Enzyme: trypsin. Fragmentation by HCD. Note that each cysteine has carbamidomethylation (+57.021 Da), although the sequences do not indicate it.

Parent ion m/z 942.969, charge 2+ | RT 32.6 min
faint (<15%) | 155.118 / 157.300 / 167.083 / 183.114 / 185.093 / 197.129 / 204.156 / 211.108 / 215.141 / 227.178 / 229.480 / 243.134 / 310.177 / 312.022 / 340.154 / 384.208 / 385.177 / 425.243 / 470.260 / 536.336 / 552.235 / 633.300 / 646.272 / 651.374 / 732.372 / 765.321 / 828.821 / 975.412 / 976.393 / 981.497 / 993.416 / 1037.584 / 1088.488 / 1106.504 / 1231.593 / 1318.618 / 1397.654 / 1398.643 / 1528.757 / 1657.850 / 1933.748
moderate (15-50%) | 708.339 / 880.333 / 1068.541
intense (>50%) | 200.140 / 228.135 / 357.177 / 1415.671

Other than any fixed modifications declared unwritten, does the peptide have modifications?
No modification to report.

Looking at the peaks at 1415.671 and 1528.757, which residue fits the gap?
Observed 113.086, residue mass 113.084, matched to leucine or isoleucine (L/I).

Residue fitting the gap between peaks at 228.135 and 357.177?
Spacing 129.042 -> glutamate (E), residue mass 129.043.

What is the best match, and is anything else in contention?
  NIELPSYSSNEDLIYK (prob. 99%)

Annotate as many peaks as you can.
y2 +YK 310.177 | y5 +DLI 651.374 | y8 +SNE 981.497 | y10 +YS 1231.593 | y11 +S 1318.618 | y12 +P 1415.671 | y12²⁺ 708.339 | y13 +L 1528.757 | b2 +NI 228.135 | b3 +E 357.177 | b4 +L 470.260 | y12-H2O 1397.654 | y12-NH3 1398.643 | b2-NH3 211.108 | b3-NH3 340.154 | b10-NH3 1088.488 | a2 200.140 | internal PS-H2O 167.083 | internal PS 185.093 | internal IE-CO 215.141 | internal LI 227.178 | internal IE 243.134

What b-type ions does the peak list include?
b2, b3 and b4.

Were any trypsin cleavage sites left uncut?
Missed sites: 0.

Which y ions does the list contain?
y2, y5, y8, y10, y11, y12 and y13.